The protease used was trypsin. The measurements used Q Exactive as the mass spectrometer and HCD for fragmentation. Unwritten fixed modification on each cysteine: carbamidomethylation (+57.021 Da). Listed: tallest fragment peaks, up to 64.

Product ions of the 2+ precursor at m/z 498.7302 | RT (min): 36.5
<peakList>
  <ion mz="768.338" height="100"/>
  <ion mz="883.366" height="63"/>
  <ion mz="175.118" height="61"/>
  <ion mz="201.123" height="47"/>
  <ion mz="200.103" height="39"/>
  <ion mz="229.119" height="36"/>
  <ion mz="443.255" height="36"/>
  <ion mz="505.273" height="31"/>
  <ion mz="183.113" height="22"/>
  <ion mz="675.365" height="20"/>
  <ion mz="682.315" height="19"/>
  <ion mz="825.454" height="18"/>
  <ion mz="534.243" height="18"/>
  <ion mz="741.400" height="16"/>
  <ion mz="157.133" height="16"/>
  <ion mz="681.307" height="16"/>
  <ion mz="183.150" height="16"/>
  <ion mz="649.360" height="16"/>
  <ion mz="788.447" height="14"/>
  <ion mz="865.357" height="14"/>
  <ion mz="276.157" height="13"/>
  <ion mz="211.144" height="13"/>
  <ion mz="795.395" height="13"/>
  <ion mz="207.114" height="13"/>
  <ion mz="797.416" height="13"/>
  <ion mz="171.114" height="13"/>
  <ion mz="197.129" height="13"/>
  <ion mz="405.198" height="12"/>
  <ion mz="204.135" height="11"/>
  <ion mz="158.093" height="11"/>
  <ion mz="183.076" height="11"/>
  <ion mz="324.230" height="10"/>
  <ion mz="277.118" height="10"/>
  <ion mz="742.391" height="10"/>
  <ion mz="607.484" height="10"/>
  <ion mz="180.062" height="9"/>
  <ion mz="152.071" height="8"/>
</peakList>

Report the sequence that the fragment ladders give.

Precursor record: m/z 498.7302 | charge 2+ | neutral mass 995.446 Da.

With water plus a proton (19.018) as the starting point, the y ladder from the C-terminus reads:
y2 276.157: +257.139 = a gap consistent with E + K, or R + T
y3 405.198: +129.041 = E
y4 534.243: +129.045 = E
y5 681.307: +147.064 = F
y6 768.338: +87.031 = S
y7 883.366: +115.028 = D
The whole peptide (MH+) lies 113.09 above the last y ion, matching L/I

What the steps support is LDSFEE[257.139]; they leave the rest open. L stands for leucine or isoleucine, which have the same mass.

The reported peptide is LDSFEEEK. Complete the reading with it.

EK weighs 257.138, for the gap of 257.139.
Whole peptide: calculated 995.445 Da, measured 995.446.

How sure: very high, 99%
Annotation: 276.157 = y2; 405.198 = y3; 534.243 = y4; 681.307 = y5; 768.338 = y6; 883.366 = y7; 229.119 = b2; 865.357 = y7-H2O; 201.123 = a2